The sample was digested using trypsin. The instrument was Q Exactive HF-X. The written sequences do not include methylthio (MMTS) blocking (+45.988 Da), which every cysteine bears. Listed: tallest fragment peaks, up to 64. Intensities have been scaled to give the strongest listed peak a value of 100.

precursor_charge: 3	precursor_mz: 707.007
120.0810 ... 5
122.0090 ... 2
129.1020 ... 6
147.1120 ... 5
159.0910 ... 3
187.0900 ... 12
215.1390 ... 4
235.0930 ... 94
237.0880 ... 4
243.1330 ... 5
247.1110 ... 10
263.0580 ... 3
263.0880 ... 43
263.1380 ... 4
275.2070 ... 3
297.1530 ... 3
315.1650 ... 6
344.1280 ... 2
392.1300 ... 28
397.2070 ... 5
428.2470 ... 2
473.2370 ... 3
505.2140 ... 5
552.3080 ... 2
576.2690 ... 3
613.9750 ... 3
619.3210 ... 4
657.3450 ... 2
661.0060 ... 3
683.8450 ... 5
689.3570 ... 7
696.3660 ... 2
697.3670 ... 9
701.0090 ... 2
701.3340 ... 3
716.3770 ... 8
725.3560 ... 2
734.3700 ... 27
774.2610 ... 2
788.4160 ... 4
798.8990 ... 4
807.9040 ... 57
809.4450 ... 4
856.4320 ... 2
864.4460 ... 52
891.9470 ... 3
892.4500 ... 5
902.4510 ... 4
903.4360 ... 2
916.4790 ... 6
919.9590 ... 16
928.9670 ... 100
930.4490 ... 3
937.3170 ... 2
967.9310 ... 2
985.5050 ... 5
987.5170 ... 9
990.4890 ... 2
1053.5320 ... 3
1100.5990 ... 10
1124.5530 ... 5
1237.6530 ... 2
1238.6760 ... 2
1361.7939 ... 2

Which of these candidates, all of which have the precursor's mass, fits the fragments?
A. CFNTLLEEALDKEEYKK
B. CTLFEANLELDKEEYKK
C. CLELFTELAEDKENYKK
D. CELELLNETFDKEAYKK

Answer C: CLELFTELAEDKENYKK.

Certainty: 99%
Fragment ions: 120.0810 (Imm-F); 122.0090 (a1); 129.1020 (y1-H2O); 147.1120 (y1); 215.1390 (int(LE-CO)); 235.0930 (a2); 243.1330 (int(LE)); 263.0880 (b2); 275.2070 (y2); 392.1300 (b3); 505.2140 (b4); 552.3080 (y4); 619.3210 (y10^2); 657.3450 (y16^3); 683.8450 (y11^2); 701.0090 (prec-H2O^3); 701.3340 (prec-NH3^3); 725.3560 (y12-H2O^2); 734.3700 (y12^2); 798.8990 (y13-H2O^2); 807.9040 (y13^2); 809.4450 (y6); 864.4460 (y14^2); 919.9590 (y15-H2O^2); 928.9670 (y15^2); 985.5050 (y16^2); 1053.5320 (y8); 1124.5530 (y9); 1237.6530 (y10)